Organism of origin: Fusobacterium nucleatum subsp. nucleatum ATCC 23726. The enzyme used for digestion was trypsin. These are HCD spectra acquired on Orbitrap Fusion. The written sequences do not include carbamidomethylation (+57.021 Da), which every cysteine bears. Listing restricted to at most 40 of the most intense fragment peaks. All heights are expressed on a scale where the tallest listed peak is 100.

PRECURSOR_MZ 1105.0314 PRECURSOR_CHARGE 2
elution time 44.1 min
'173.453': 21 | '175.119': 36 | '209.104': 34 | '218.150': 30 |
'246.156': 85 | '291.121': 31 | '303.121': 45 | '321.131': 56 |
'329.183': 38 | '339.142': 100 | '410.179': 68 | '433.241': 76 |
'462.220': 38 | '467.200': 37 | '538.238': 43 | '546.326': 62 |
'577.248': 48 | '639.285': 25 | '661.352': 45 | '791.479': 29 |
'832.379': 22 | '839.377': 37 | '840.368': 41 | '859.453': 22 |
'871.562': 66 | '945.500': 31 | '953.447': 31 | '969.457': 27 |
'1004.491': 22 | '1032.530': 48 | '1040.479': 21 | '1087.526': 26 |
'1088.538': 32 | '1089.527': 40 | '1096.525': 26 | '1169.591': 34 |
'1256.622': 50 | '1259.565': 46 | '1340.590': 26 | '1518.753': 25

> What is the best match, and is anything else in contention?
NSHAGATSNISHSGNIDLSQAK - 99%

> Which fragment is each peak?
209.104 internal HA
218.150 y2
321.131 b3-H2O
329.183 y3-NH3
339.142 b3
410.179 b4
433.241 y4
467.200 b5
538.238 b6
546.326 y5
639.285 b7
661.352 y6
832.379 b17^2
840.368 b9
945.500 y9
953.447 b10
1004.491 y20^2
1032.530 y10
1040.479 b11
1096.525 precursor-NH3^2
1169.591 y11
1256.622 y12

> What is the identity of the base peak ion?
m/z 339.142 represents b3, namely the first 3 residues (NSH), charge 1+.

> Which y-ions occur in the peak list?
y2, y4, y5, y6, y9, y10, y11, y12 and y20.